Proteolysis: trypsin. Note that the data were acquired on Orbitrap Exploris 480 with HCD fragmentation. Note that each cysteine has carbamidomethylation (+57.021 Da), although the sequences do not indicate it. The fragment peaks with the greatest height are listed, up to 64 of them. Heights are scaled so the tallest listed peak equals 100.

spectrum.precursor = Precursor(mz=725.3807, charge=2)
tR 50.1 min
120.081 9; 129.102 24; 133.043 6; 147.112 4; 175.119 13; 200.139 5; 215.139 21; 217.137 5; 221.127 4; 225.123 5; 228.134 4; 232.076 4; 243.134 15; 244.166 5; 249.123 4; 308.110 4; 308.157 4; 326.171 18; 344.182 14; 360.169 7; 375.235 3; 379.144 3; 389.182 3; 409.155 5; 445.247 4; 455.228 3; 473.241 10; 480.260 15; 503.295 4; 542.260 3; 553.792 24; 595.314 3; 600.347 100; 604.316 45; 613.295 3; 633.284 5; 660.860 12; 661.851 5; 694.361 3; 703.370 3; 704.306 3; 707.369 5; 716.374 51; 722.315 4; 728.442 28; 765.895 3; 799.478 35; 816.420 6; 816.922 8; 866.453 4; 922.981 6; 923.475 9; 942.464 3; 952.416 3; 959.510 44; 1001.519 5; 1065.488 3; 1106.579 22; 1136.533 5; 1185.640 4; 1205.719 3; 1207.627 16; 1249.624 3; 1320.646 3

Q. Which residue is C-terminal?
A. It is arginine (R).

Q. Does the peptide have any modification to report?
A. The answer is no.

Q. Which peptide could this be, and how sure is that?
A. ELTFCAKPGATVR [99%]

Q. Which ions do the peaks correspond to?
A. {"y1": 175.119, "y3": 375.235, "y5": 503.295, "y6": 600.347, "y7": 728.442, "y8": 799.478, "y9": 959.510, "y9++": 480.260, "y10": 1106.579, "y10++": 553.792, "y11": 1207.627, "y11++": 604.316, "y12++": 660.860, "b2": 243.134, "b3": 344.182, "b6": 722.315, "y11-H2O++": 595.314, "b2-H2O": 225.123, "b3-H2O": 326.171, "b4-H2O": 473.241, "b6-H2O": 704.306, "a2": 215.139, "parent-H2O++": 716.374, "int(AK)": 200.139, "int(TF-CO)": 221.127, "int(CA)": 232.076, "int(TF)": 249.123, "int(CAK)": 360.169, "int(FCA)": 379.144, "int(TFC)": 409.155, "imm. F": 120.081, "imm. C(cam)": 133.043}

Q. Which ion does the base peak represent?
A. m/z 600.347 corresponds to y6, i.e. the last 6 residues (PGATVR), charge 1+.